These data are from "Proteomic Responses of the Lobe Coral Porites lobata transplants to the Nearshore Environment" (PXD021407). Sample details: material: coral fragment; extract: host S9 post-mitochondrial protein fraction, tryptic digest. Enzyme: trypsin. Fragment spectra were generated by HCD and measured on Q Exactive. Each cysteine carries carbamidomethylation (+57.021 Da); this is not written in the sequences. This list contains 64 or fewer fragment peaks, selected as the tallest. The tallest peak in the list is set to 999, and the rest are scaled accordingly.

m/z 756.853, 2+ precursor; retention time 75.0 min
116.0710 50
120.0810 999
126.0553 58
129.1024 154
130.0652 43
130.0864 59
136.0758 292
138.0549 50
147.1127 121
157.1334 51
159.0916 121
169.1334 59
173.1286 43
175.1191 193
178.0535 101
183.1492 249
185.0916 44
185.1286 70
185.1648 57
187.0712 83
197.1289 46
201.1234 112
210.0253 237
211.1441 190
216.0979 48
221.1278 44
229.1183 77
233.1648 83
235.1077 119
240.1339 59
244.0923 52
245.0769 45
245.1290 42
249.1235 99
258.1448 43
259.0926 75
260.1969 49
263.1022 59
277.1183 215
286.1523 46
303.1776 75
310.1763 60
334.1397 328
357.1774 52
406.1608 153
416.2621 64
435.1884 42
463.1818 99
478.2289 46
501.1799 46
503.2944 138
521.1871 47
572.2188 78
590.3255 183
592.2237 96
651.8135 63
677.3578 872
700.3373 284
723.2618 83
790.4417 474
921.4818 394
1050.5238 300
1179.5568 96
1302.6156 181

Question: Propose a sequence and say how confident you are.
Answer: ADFEEMISSSLQR - 0.99

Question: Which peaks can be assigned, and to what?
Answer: 120.0810 immonium F, 173.1286 IS-CO internal, 175.1191 y(1), 187.0712 b(2), 201.1234 IS internal, 235.1077 DF-CO internal, 249.1235 FE-CO internal, 259.0926 EE internal, 263.1022 DF internal, 277.1183 FE internal, 286.1523 y(2)-NH3, 303.1776 y(2), 334.1397 b(3), 406.1608 FEE internal, 416.2621 y(3), 435.1884 a(4), 463.1818 b(4), 503.2944 y(4), 521.1871 DFEE internal, 590.3255 y(5), 592.2237 b(5), 677.3578 y(6), 723.2618 b(6), 790.4417 y(7), 921.4818 y(8), 1050.5238 y(9), 1179.5568 y(10)